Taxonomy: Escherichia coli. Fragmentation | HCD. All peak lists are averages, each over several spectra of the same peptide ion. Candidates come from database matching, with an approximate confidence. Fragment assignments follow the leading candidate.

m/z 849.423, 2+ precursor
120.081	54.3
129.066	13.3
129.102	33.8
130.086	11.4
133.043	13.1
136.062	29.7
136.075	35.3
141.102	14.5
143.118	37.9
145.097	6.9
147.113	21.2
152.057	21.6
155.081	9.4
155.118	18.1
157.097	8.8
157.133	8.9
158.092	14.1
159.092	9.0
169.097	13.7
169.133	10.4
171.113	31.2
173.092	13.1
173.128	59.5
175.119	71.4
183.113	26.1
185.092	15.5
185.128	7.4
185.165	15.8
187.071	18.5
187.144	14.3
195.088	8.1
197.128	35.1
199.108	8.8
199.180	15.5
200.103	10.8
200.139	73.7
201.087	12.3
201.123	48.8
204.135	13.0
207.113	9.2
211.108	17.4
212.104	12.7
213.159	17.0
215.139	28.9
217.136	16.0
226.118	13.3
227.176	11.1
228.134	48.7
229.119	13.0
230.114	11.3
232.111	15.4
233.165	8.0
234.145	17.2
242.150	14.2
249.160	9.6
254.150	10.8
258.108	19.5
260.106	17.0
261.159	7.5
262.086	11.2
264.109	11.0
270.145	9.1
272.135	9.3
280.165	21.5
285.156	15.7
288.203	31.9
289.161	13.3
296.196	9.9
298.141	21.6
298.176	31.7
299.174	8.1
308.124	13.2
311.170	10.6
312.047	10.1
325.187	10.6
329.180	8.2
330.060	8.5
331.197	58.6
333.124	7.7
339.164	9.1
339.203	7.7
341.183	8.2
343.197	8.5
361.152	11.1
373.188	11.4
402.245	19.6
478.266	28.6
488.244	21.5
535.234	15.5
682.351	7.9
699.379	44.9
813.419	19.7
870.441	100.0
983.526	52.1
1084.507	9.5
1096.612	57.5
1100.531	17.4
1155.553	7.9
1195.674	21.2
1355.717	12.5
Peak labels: {"y1": 147.113, "y2": 234.145, "y3": 331.197, "y4": 478.266, "y10": 1100.531, "b2": 228.134, "b3": 285.156, "y1-H2O": 129.102, "y1-NH3": 130.086, "b2-NH3": 211.108, "a2": 200.139, "imm. F": 120.081, "imm. Y": 136.075}
Possible sequences:
1. NLGEALN(+0.98)SSGYIFPSK, 90%
PTMs: deamidation on N7 | Molecular formula: C76H116N18O26 | Calculated monoisotopic mass: 1696.8308 Da | Intensity explained: 22% | Cleavages seen: 7 of 15